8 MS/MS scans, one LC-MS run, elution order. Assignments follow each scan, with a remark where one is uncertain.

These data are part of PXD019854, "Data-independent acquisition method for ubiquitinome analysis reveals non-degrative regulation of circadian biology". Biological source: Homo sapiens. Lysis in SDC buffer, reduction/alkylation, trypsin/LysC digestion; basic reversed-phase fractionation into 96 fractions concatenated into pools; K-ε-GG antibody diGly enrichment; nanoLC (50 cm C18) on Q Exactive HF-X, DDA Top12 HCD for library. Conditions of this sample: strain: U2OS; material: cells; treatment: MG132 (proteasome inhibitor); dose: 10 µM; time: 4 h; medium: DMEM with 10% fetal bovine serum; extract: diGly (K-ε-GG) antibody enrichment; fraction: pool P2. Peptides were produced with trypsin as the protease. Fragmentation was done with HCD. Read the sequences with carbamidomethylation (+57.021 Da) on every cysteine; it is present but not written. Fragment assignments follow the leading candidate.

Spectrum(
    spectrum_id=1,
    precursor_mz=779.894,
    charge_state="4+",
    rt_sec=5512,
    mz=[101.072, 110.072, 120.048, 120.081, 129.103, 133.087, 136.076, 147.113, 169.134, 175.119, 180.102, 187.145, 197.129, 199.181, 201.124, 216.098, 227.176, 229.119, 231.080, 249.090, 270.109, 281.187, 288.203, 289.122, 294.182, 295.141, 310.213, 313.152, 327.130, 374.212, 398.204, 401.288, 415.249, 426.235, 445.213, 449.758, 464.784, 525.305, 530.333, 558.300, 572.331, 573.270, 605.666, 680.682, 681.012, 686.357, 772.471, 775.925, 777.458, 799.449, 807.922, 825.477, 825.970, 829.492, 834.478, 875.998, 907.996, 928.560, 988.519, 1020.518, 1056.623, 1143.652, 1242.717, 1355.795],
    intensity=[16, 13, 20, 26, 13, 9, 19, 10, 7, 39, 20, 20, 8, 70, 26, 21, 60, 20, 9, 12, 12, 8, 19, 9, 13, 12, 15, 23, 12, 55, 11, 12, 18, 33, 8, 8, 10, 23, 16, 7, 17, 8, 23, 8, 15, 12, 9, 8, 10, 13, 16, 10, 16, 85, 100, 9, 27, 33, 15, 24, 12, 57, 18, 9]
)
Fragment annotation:
- y_1, 147.113
- y_2, 294.182
- y_3^2, 197.129
- y_13^2, 807.922
- y_18^2, 1020.518
- y_18^3, 680.682
- b_2, 229.119
- y_1-H2O, 129.103
- y_13-CH4SO^2, 775.925
- y_18-CH4SO^2, 988.519
- a_2, 201.124
- immonium H, 110.072
- immonium F, 120.081
- y_18^3 13C, 681.012
Proposed sequence: VEGSFPVTM(ox)LPGDGVGPELM(ox)HAVK(gg)EVFK [60%]

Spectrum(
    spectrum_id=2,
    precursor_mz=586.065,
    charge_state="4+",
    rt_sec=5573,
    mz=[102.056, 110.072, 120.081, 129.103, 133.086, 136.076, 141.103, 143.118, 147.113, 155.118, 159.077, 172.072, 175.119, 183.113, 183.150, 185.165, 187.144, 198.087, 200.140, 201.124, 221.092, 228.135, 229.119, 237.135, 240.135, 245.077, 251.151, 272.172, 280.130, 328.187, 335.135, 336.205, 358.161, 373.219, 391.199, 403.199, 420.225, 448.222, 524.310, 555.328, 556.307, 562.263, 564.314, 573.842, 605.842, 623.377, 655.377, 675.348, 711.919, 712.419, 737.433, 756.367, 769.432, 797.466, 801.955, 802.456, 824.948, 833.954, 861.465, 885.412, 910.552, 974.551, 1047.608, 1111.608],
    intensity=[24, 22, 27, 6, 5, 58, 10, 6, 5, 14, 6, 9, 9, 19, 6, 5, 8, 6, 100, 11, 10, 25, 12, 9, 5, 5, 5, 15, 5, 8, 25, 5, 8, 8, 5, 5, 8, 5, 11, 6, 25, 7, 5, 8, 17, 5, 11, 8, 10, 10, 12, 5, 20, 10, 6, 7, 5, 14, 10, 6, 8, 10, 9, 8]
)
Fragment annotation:
- y_1, 175.119
- y_2, 272.172
- y_3, 373.219
- y_6, 861.465
- y_7, 974.551
- y_8, 1111.608
- y_8^2, 556.307
- y_9^2, 605.842
- y_10^2, 655.377
- y_11^2, 711.919
- y_12^2, 769.432
- y_13^2, 833.954
- b_2, 228.135
- b_3, 391.199
- b_4, 448.222
- b_5, 562.263
- b_6, 675.348
- y_5-CH4SO, 555.328
- y_6-CH4SO, 797.466
- y_7-CH4SO, 910.552
- y_8-CH4SO, 1047.608
- y_8-CH4SO^2, 524.310
- y_9-CH4SO^2, 573.842
- y_10-CH4SO^2, 623.377
- y_12-CH4SO^2, 737.433
- y_13-CH4SO^2, 801.955
- y_13-H2O^2, 824.948
- a_2, 200.140
- a_4, 420.225
- GN internal, 172.072
- VT-H2O internal, 183.113
- VT internal, 201.124
- YG internal, 221.092
- DL internal, 229.119
- VH internal, 237.135
- ED internal, 245.077
- HI internal, 251.151
- DLV internal, 328.187
- YGN internal, 335.135
- VVH internal, 336.205
- IED internal, 358.161
- immonium E, 102.056
- immonium H, 110.072
- immonium Y, 136.076
- y_11^2 13C, 712.419
- y_13-CH4SO^2 13C, 802.456
Proposed sequence: NIYGNIEDLVVHIK(gg)M(ox)VTPR [99%]

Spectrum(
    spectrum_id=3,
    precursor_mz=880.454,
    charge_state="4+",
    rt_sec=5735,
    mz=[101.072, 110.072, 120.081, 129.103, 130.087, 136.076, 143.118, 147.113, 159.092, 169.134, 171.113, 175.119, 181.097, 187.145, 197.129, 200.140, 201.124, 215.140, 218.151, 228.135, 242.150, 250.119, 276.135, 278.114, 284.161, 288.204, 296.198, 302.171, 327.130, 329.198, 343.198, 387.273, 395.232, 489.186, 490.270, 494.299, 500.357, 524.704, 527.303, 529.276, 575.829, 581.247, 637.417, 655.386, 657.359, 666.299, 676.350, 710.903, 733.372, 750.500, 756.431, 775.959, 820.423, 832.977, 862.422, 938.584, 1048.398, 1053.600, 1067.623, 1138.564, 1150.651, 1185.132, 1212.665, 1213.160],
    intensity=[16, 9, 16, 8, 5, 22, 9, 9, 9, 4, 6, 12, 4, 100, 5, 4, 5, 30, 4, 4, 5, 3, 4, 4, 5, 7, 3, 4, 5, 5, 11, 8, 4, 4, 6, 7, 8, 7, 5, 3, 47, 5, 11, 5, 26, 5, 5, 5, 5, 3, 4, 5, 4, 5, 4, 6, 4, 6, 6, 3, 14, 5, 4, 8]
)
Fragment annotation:
- y_1, 147.113
- y_2, 218.151
- y_7, 657.359
- y_8, 756.431
- y_11, 1053.600
- y_11^2, 527.303
- y_12, 1150.651
- y_12^2, 575.829
- b_2, 215.140
- b_3, 343.198
- b_4, 490.270
- y_1-H2O, 129.103
- y_1-NH3, 130.087
- y_2-H2O, 200.140
- y_2-NH3, 201.124
- b_2-H2O, 197.129
- a_2, 187.145
- GI-CO internal, 143.118
- GI internal, 171.113
- IN internal, 228.135
- IQ internal, 242.150
- NY-CO internal, 250.119
- QF internal, 276.135
- NY internal, 278.114
- VVP internal, 296.198
- PGGD internal, 327.130
- PPTV internal, 395.232
- PPTVV internal, 494.299
- immonium Q, 101.072
- immonium F, 120.081
- immonium Y, 136.076
- immonium W, 159.092
Proposed sequence: TIQFVDWCPTGFK(gg)VGINYQPPTVVPGGDLAK [90%]

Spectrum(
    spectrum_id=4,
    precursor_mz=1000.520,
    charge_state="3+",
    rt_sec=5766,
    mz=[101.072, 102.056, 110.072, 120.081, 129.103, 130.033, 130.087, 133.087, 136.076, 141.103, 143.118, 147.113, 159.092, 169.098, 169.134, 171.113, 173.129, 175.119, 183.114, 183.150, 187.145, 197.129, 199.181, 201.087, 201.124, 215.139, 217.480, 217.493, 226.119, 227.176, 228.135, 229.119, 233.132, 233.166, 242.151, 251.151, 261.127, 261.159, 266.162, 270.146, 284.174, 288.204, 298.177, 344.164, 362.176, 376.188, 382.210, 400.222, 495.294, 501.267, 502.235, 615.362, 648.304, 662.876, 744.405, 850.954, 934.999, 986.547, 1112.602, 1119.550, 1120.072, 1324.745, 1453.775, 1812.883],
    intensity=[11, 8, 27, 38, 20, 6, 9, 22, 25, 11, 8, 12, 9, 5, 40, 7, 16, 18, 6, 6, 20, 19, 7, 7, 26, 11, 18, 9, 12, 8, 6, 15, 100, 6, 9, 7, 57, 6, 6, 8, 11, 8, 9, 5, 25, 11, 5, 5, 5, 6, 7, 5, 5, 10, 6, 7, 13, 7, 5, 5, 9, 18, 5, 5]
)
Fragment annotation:
- y_1, 147.113
- y_2, 284.174
- y_5, 615.362
- y_6, 744.405
- y_7, 986.547
- y_10, 1324.745
- y_10^2, 662.876
- y_11, 1453.775
- y_14, 1812.883
- y_18^2, 1120.072
- b_2, 261.127
- b_3, 362.176
- b_7, 648.304
- y_1-H2O, 129.103
- y_1-NH3, 130.087
- y_2-H2O, 266.162
- b_2-CH4SO, 197.129
- b_3-CH4SO, 298.177
- b_3-H2O, 344.164
- b_5-H2O, 502.235
- a_2, 233.132
- GI-CO internal, 143.118
- GI internal, 171.113
- IS-CO internal, 173.129
- IS-H2O internal, 183.114
- IT-CO internal, 187.145
- II-CO internal, 199.181
- IS internal, 201.124
- IT internal, 215.139
- PQ internal, 226.119
- II internal, 227.176
- LD internal, 229.119
- QL internal, 242.151
- LH internal, 251.151
- immonium Q, 101.072
- immonium E, 102.056
- immonium H, 110.072
- immonium F, 120.081
Proposed sequence: M(ox)ITSAAGIISLLDEDEPQLK(gg)EFALHK [90%]

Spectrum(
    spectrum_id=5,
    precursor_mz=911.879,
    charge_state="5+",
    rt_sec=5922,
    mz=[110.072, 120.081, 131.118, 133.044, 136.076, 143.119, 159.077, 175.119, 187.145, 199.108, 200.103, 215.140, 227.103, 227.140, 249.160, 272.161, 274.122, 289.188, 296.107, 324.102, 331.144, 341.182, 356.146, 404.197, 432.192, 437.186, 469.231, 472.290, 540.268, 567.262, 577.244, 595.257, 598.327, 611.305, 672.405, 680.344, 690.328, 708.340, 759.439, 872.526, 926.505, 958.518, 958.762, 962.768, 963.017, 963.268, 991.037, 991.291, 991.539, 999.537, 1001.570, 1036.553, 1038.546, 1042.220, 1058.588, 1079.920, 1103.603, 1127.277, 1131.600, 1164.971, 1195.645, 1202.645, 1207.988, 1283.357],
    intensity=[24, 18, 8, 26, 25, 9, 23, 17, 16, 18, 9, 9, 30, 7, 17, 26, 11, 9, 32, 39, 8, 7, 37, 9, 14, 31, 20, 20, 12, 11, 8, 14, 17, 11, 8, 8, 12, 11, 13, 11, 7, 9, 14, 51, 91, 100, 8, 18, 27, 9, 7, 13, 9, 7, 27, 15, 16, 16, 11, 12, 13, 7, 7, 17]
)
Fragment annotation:
- y_1, 175.119
- y_4, 472.290
- y_6, 672.405
- y_7, 759.439
- y_8, 872.526
- y_9, 1001.570
- y_10, 1058.588
- y_11, 1195.645
- y_11^2, 598.327
- y_17^2, 926.505
- y_19^2, 1038.546
- y_21^2, 1131.600
- y_26^3, 999.537
- y_27^3, 1042.220
- y_28^3, 1079.920
- y_29^3, 1103.603
- y_30^3, 1127.277
- y_31^3, 1164.971
- y_32^3, 1207.988
- y_34^3, 1283.357
- b_2, 159.077
- b_3, 272.161
- b_4, 432.192
- b_5, 595.257
- b_6, 708.340
- b_5-H2O, 577.244
- b_6-H2O, 690.328
- a_4, 404.197
- a_5, 567.262
- a_6, 680.344
- GLC internal, 331.144
- PEE internal, 356.146
- LCY internal, 437.186
- LPEE internal, 469.231
- PEELA internal, 540.268
- PEELAA internal, 611.305
- immonium H, 110.072
- immonium C(cam), 133.044
- immonium Y, 136.076
Proposed sequence: TGLCYLPEELAALQK(gg)LEHLSVSHNNLTTLHGELSSLPSLR [99%]

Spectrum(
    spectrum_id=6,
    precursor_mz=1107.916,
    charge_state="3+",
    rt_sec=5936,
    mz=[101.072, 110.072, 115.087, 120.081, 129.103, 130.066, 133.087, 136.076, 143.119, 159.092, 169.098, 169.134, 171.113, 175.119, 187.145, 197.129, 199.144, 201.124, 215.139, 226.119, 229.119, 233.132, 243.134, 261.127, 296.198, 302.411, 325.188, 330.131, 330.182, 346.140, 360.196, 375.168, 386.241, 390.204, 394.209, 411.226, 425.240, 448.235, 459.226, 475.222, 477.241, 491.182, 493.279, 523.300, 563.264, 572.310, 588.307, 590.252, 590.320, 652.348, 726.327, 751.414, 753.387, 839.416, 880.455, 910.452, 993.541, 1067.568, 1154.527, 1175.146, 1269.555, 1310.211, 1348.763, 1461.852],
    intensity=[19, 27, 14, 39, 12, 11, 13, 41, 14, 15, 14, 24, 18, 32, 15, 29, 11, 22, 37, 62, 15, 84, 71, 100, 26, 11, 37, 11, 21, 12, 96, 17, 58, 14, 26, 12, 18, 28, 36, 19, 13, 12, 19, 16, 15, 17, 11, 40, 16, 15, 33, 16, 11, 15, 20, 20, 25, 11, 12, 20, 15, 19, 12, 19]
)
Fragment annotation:
- y_4, 386.241
- y_5, 523.300
- y_6, 652.348
- y_7, 751.414
- y_8, 880.455
- y_9, 993.541
- y_11, 1348.763
- y_12, 1461.852
- y_24^2, 1310.211
- b_2, 261.127
- b_3, 360.196
- b_4, 475.222
- b_5, 590.252
- y_1-H2O, 129.103
- y_2-NH3, 201.124
- b_2-CH4SO, 197.129
- b_3-CH4SO, 296.198
- b_4-CH4SO, 411.226
- b_9-CH4SO, 910.452
- a_2, 233.132
- VDD internal, 330.131
- immonium H, 110.072
Proposed sequence: M(ox)LVDDIGDVTITNDGATILK(gg)LLEVEHPAAK [90%]

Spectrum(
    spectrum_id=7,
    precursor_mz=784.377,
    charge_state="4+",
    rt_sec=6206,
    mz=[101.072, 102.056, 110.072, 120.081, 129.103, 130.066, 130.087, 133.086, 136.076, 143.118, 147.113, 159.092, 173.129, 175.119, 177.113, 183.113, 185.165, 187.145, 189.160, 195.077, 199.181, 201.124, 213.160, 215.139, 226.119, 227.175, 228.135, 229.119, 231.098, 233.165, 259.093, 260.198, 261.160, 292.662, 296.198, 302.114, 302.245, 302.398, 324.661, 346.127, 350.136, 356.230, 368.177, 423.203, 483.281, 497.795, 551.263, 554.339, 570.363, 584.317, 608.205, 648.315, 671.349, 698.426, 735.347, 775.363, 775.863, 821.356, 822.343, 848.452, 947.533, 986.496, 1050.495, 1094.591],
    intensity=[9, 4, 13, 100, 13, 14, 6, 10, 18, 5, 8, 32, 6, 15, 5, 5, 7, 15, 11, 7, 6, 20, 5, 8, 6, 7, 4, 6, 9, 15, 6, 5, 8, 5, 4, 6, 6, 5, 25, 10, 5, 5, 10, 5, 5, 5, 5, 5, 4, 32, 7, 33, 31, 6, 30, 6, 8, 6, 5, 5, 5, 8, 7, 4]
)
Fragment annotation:
- y_1, 175.119
- y_3, 423.203
- y_4, 551.263
- y_5, 648.315
- y_5^2, 324.661
- y_6, 735.347
- y_6^2, 368.177
- y_9, 1050.495
- y_5-CH4SO, 584.317
- y_5-CH4SO^2, 292.662
- y_6-CH4SO, 671.349
- y_9-CH4SO, 986.496
- b_5-NH3, 608.205
- b_7-CH4SO, 775.363
- b_7-H2O, 821.356
- b_7-NH3, 822.343
- a_1, 101.072
- VT-CO internal, 173.129
- VT-H2O internal, 183.113
- LV-CO internal, 185.165
- LT-CO internal, 187.145
- LL-CO internal, 199.181
- VT internal, 201.124
- LV internal, 213.160
- LT internal, 215.139
- PQ internal, 226.119
- LL internal, 227.175
- DL internal, 229.119
- TE internal, 231.098
- DW internal, 302.114
- TED internal, 346.127
- SFD internal, 350.136
- K(gg)L internal, 356.230
- LTK(gg)L internal, 570.363
- immonium E, 102.056
- immonium F, 120.081
- immonium W, 159.092
Proposed sequence: QM(ox)SFDLTK(gg)LLVTEDWFSDISPQTM(ox)R [90%]

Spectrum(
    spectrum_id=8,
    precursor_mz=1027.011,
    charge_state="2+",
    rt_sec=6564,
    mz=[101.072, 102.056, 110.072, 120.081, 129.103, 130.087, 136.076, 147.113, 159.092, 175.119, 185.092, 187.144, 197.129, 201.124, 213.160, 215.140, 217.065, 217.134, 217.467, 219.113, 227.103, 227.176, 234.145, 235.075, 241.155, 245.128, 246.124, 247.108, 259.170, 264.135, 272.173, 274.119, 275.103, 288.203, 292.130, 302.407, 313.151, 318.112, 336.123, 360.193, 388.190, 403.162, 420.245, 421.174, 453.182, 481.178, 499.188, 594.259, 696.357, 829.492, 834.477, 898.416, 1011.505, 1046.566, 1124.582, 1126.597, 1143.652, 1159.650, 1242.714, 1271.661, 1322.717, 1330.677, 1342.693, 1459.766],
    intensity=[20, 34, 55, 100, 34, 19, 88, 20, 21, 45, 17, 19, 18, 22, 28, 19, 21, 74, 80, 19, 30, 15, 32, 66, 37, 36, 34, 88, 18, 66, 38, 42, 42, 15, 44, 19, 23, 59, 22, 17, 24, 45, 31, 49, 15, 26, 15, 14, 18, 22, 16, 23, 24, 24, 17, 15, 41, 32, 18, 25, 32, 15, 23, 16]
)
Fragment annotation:
- y_1, 147.113
- y_2, 234.145
- y_4, 420.245
- y_6, 696.357
- y_8, 898.416
- y_9, 1011.505
- y_10, 1124.582
- y_11, 1271.661
- y_12, 1342.693
- b_2, 235.075
- b_3, 336.123
- b_4, 499.188
- y_1-H2O, 129.103
- y_1-NH3, 130.087
- b_2-H2O, 217.065
- b_3-H2O, 318.112
- b_4-H2O, 481.178
- b_5-H2O, 594.259
- immonium E, 102.056
- immonium F, 120.081
- immonium Y, 136.076
Proposed sequence: M(ox)STYLVAFIISDFESVSK [99%]